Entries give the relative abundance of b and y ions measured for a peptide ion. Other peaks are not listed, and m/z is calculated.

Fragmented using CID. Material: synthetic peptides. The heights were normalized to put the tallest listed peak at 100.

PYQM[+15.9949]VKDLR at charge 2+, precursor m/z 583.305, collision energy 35
[175.1190, 5] y1
[261.1234, 3] b2
[288.2030, 100] y2
[389.1819, 3] b3
[403.2299, 6] y3
[453.2473, 4] y7++
[496.2495, 2] b8++
[531.3250, 5] y4
[534.7789, 7] y8++
[536.2173, 4] b4
[630.3933, 3] y5
[635.2858, 6] b5
[763.3807, 5] b6
[777.4287, 4] y6
[878.4077, 86] b7
[905.4873, 6] y7
[991.4918, 1] b8
[1068.5507, 1] y8

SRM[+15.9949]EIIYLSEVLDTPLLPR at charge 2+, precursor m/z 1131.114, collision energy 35
[520.2184, 1] b4
[595.3926, 4] y5
[696.4403, 100] y6
[746.3865, 1] b6
[811.4672, 2] y7
[924.5513, 3] y8
[995.5319, 1] b17++
[1022.5339, 2] b8
[1023.6197, 6] y9
[1044.0583, 2] b18++
[1087.5981, 4] y18++
[1109.5659, 14] b9
[1238.6085, 3] b10
[1239.6943, 4] y11
[1337.6770, 1] b11
[1352.7784, 2] y12
[1450.7610, 2] b12
[1515.8417, 4] y13
[1565.7880, 65] b13
[1628.9258, 2] y14
[1666.8357, 2] b14
[1742.0099, 3] y15
[1990.0565, 2] b17

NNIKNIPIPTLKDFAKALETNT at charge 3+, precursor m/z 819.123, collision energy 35
[335.1561, 6] y3
[342.1772, 24] b3
[349.2032, 1] b6++
[397.7296, 15] b7++
[424.2296, 1] y8++
[454.2716, 5] b8++
[464.1987, 6] y4
[470.2722, 4] b4
[502.7980, 2] b9++
[553.3218, 6] b10++
[555.2773, 4] y10++
[577.2828, 6] y5
[584.3151, 11] b5
[609.8639, 2] b11++
[619.3248, 8] y11++
[648.3199, 7] y6
[673.9114, 6] b12++
[675.8668, 9] y12++
[697.3992, 53] b6
[726.3907, 9] y13++
[731.4248, 35] b13++
[774.9171, 57] y14++
[776.4149, 27] y7
[794.4519, 7] b7
[804.9590, 7] b14++
[831.4590, 7] y15++
[840.4776, 12] b15++
[847.4520, 12] y8
[879.9855, 62] y16++
[904.5251, 39] b16++
[907.5359, 100] b8
[936.5275, 16] y17++
[940.0436, 22] b17++
[993.5490, 61] y18++
[994.5204, 43] y9
[996.5857, 95] b18++
[1004.5887, 4] b9
[1057.5964, 79] y19++
[1061.1069, 84] b19++
[1105.6365, 15] b10
[1109.5474, 46] y10
[1111.6309, 49] b20++
[1114.1384, 21] y20++
[1168.6522, 7] b21++
[1218.7205, 12] b11
[1237.6423, 16] y11
[1350.7263, 3] y12
[1451.7740, 3] y13
[1461.8424, 1] b13
[1548.8268, 8] y14

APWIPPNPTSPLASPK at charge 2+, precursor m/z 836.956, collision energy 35
[355.1765, 9] b3
[468.2605, 18] b4
[565.3133, 1] b5
[603.3299, 63] y12++
[612.3715, 1] y6
[659.8719, 3] y13++
[752.9116, 1] y14++
[776.4090, 2] b7
[801.4379, 2] y15++
[897.5040, 4] y9
[1108.5997, 6] y11
[1205.6525, 100] y12
[1318.7366, 2] y13

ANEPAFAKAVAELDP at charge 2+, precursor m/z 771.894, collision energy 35
[315.1299, 2] b3
[544.2613, 2] y5
[600.3064, 8] b12++
[614.8323, 1] y12++
[630.2882, 3] b6
[643.3297, 2] y6
[656.8484, 11] b13++
[679.3535, 2] y13++
[701.3253, 3] b7
[714.3668, 100] y7
[829.4203, 1] b8
[842.4618, 1] y8
[900.4574, 2] b9
[913.4989, 1] y9
[999.5258, 10] b10
[1070.5629, 5] b11
[1199.6055, 3] b12
[1228.6572, 3] y12
[1312.6896, 8] b13
[1427.7166, 3] b14

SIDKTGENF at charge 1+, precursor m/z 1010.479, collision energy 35
[316.1503, 2] b3
[444.2453, 26] b4
[466.1932, 2] y4
[545.2930, 47] b5
[567.2409, 14] y5
[602.3144, 14] b6
[695.3359, 81] y6
[731.3570, 100] b7
[810.3629, 99] y7
[845.4000, 76] b8
[923.4469, 2] y8

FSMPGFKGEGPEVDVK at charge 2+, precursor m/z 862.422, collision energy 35
[246.1812, 6] y2
[361.2082, 5] y3
[460.2766, 6] y4
[529.2798, 1] y10++
[631.3248, 2] y12++
[667.2908, 4] b6
[679.8512, 100] y13++
[682.3212, 1] b13++
[686.3719, 4] y6
[739.8347, 7] b14++
[743.3934, 19] y7
[745.3714, 25] y14++
[788.8875, 6] y15++
[789.3689, 5] b15++
[795.3858, 4] b7
[852.4073, 3] b8
[872.4360, 3] y8
[929.4575, 35] y9
[981.4499, 14] b9
[1038.4713, 2] b10
[1057.5524, 15] y10
[1204.6208, 4] y11
[1261.6423, 6] y12
[1264.5667, 8] b12
[1358.6951, 21] y13
[1363.6351, 7] b13
[1478.6620, 44] b14
[1577.7305, 7] b15

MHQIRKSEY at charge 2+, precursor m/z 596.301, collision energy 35
[269.1067, 100] b2
[311.1237, 1] y2
[333.6789, 2] b5++
[397.1653, 36] b3
[398.1558, 8] y3
[441.2423, 26] b7++
[462.2509, 9] y7++
[505.7636, 96] b8++
[510.2493, 10] b4
[526.2507, 16] y4
[530.7803, 95] y8++
[666.3504, 9] b5
[682.3519, 24] y5
[794.4454, 13] b6
[795.4359, 41] y6
[923.4945, 88] y7
[1060.5535, 11] y8

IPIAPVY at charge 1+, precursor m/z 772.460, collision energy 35
[281.1496, 5] y2
[324.2282, 4] b3
[378.2024, 100] y3
[395.2653, 62] b4
[449.2395, 54] y4
[492.3181, 12] b5
[562.3235, 2] y5
[591.3865, 77] b6
[659.3763, 36] y6

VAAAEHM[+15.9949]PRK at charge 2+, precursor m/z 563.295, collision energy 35
[171.1128, 6] b2
[242.1499, 12] b3
[313.1870, 4] b4
[342.6841, 16] y5++
[400.2667, 54] y3
[407.2054, 5] y6++
[442.2296, 31] b5
[442.7240, 12] y7++
[478.2426, 100] y8++
[490.2426, 38] b9++
[513.7611, 59] y9++
[547.3021, 50] y4
[579.2885, 29] b6
[684.3610, 70] y5
[726.3239, 36] b7
[813.4036, 35] y6
[884.4407, 12] y7
[955.4778, 13] y8
[979.4778, 2] b9

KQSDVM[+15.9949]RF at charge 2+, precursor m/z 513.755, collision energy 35
[166.0863, 8] y1
[257.1608, 8] b2
[322.1874, 8] y2
[385.6787, 8] y6++
[431.2160, 36] b7++
[449.7080, 12] y7++
[459.2198, 40] b4
[469.2228, 16] y3
[568.2912, 44] y4
[683.3181, 12] y5
[770.3502, 92] y6
[898.4088, 100] y7

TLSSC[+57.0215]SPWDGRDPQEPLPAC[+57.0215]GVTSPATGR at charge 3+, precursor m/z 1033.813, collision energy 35
[501.2780, 15] y5
[503.2427, 3] y10++
[549.2337, 1] b5
[587.2877, 55] y12++
[588.3100, 26] y6
[636.2657, 3] b6
[643.8297, 2] y13++
[689.3577, 33] y7
[692.3561, 41] y14++
[733.3185, 3] b7
[756.8774, 11] y15++
[788.4261, 6] y8
[794.3464, 5] b14++
[820.9067, 3] y16++
[845.4476, 30] y9
[858.8677, 35] b15++
[869.4330, 47] y17++
[907.3941, 13] b16++
[919.3978, 3] b8
[926.9465, 8] y18++
[963.9362, 87] b17++
[1005.4782, 33] y10
[1012.4625, 16] b18++
[1047.9811, 3] b19++
[1076.5153, 5] y11
[1091.4463, 13] b10
[1127.9965, 13] b20++
[1156.5072, 5] b21++
[1173.5681, 100] y12
[1184.0609, 5] y22++
[1206.0414, 16] b22++
[1232.5873, 70] y23++
[1247.5474, 15] b11
[1256.5652, 9] b23++
[1276.1034, 35] y24++
[1286.6521, 5] y13
[1300.0812, 2] b24++
[1348.6075, 2] b25++
[1356.1187, 11] y25++
[1362.5743, 27] b12
[1383.7050, 37] y14
[1399.6346, 11] y26++
[1434.6500, 5] b27++
[1443.1508, 26] y27++
[1512.7476, 5] y15
[1587.6857, 7] b14
[1716.7283, 20] b15
[1737.8589, 5] y17
[1926.8651, 13] b17

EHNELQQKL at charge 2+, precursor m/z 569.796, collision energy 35
[260.1969, 29] y2
[267.1088, 34] b2
[381.1517, 7] b3
[388.2554, 24] y3
[504.2489, 39] b8++
[505.2749, 41] y8++
[510.1943, 20] b4
[516.3140, 37] y4
[623.2784, 24] b5
[629.3981, 46] y5
[751.3369, 32] b6
[758.4407, 24] y6
[872.4836, 100] y7
[879.3955, 41] b7

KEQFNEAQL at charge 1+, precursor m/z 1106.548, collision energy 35
[386.2034, 3] b3
[533.2719, 10] b4
[574.2831, 3] y5
[647.3148, 8] b5
[721.3515, 5] y6
[776.3574, 35] b6
[847.3945, 61] b7
[849.4101, 7] y7
[975.4531, 100] b8
[978.4527, 6] y8